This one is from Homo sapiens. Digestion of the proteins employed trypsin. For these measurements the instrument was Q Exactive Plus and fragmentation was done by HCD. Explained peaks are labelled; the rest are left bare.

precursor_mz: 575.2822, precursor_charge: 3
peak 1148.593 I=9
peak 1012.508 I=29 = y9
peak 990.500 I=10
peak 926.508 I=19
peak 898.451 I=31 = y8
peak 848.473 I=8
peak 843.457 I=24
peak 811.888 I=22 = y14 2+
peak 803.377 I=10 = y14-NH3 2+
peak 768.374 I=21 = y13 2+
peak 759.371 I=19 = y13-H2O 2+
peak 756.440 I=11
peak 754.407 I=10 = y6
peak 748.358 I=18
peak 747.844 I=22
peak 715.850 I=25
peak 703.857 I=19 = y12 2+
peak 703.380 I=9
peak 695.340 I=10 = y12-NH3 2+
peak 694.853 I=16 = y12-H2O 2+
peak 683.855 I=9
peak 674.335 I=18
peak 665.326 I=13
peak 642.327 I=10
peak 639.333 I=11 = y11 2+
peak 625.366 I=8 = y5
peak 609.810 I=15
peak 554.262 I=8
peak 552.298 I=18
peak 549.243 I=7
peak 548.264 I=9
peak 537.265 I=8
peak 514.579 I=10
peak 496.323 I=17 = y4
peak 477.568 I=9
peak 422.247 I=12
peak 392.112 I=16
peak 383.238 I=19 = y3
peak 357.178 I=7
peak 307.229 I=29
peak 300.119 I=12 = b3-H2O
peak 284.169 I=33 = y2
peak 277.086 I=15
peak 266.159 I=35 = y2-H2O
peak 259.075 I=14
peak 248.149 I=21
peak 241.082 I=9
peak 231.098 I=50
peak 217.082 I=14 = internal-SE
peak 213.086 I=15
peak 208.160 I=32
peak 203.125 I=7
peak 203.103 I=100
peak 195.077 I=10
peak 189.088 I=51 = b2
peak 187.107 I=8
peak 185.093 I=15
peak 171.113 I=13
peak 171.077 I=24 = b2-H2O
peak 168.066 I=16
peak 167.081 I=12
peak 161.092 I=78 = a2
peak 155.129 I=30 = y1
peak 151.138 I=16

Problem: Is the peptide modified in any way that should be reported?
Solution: Yes. To be listed: a heavy SILAC label on K6 and a heavy SILAC label on K15.

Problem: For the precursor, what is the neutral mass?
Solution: It comes to 1722.825 Da, via (m/z − 1.00728) × 3.

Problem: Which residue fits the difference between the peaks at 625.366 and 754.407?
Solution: The peaks are 129.041 apart, matching glutamate (E) with residue mass 129.043.

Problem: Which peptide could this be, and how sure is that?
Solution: TSEEEK(+8)NGSEELVEK(+8) 99%

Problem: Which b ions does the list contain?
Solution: b2.

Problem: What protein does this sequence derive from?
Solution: Integrin-linked kinase-associated serine/threonine phosphatase 2C (ILKAP, Q9H0C8), residues 81 to 95.

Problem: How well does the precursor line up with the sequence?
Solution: Calculated m/z: 575.2783; error: +6.8 ppm.

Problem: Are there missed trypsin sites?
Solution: None present.